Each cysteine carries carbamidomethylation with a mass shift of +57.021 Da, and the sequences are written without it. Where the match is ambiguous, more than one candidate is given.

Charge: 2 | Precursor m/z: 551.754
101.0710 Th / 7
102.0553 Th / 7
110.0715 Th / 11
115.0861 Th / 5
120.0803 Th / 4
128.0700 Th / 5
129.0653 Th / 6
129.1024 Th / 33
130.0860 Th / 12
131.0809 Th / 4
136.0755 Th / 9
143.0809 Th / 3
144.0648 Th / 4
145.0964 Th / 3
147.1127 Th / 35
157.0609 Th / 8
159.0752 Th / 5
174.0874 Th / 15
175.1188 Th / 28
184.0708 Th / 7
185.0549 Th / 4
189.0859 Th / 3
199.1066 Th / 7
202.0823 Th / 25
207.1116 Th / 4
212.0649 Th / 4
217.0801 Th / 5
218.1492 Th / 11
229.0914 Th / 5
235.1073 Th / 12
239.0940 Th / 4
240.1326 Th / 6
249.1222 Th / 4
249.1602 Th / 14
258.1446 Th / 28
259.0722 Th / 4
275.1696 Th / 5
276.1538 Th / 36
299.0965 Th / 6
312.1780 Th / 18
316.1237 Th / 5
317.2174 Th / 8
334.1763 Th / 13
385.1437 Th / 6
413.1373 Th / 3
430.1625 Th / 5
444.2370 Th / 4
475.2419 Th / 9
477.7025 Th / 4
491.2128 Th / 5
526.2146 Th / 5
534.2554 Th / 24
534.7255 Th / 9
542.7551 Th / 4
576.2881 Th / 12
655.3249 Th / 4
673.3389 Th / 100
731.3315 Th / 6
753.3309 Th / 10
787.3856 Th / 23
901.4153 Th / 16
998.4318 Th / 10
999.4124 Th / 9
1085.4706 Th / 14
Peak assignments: 110.07 -> imm. H, 136.08 -> imm. Y, 174.09 -> a2, 175.12 -> y1, 184.07 -> b2-H2O, 185.05 -> b2-NH3, 199.11 -> internal-PT, 202.08 -> b2, 229.09 -> internal-NN, 299.10 -> b3-NH3, 312.18 -> y2, 316.12 -> b3, 413.14 -> b4-NH3, 430.16 -> b4, 475.24 -> y3, 542.76 -> precursor-H2O²⁺, 576.29 -> y4, 655.32 -> y5-H2O, 673.34 -> y5, 787.39 -> y6, 901.42 -> y7
Candidate: NSNNPTYHR
Reliability: 99%
Mods: none; Formula: C45H67N17O16; Calculated monoisotopic mass: 1101.4952 Da; Share of listed intensity explained: 44%; Cleavages seen: 7 of 8; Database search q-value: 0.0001; Taxon: Danio rerio; Precursor neutral mass: 1101.493 Da; Stretches of unproven order: N1-S2

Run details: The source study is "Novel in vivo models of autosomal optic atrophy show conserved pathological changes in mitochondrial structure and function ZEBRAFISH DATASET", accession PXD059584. The origin of the sample is Danio rerio. Recorded for this sample: material: larval heads. enzyme=trypsin. Instrument | Q Exactive. Processing: isotope clusters collapsed and converted to charge 1; other peaks left as measured.